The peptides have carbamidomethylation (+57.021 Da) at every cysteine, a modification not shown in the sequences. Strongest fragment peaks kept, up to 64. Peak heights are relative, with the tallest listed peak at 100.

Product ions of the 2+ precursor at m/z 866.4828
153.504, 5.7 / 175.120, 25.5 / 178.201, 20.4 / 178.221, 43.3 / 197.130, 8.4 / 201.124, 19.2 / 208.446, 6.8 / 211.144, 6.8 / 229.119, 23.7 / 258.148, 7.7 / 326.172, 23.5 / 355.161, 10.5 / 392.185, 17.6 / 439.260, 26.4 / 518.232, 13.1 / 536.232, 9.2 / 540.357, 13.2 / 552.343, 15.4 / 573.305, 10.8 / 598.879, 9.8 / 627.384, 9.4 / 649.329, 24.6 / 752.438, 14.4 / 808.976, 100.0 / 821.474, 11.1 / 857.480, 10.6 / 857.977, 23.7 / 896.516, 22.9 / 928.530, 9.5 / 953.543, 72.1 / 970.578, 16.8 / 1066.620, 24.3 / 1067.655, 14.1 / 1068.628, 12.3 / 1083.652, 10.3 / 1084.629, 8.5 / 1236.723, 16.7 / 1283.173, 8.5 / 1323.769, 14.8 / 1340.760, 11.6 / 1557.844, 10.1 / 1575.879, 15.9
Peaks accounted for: 175.120 is y(1)+; 970.578 is y(8)+; 1083.652 is y(9)+; 598.879 is y(10)++; 627.384 is y(11)++; 1340.760 is y(12)+; 752.438 is y(13)++; 808.976 is y(14)++; 229.119 is b(2)+; 392.185 is b(3)+; 536.232 is b(5)+; 649.329 is b(6)+; 1557.844 is b(14)+; 573.305 is y(4)-NH3+; 896.516 is y(7)-NH3+; 953.543 is y(8)-NH3+; 1066.620 is y(9)-NH3+; 1236.723 is y(11)-NH3+; 1323.769 is y(12)-NH3+; 518.232 is b(5)-H2O+; 201.124 is a(2)+; 857.480 is p-H2O++; 857.977 is p-NH3++; 211.144 is int PL; 258.148 is int SGL
Putative peptide: DLYSGLIGPLIVCRR [99%]
PTMs: only the fixed ones
Molecular formula: C77H130N22O21S
Calculated mass: 1730.9502 Da
Error: +0.5 ppm
Backbone bonds with an ion: 8 of 14
Precursor neutral mass: 1730.951 Da
Stretches of unproven order: G8-R14

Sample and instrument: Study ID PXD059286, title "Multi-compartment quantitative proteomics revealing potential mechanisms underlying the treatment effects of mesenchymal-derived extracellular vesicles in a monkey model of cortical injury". Taxon: Macaca mulatta. Recorded for this sample: material: depleted plasma; health: cortical injury of primary motor cortex; time: 14 days after injury (before second infusion). Digestion enzyme: trypsin. Mass spectrometer: Orbitrap Fusion Lumos. Fragmentation method: HCD.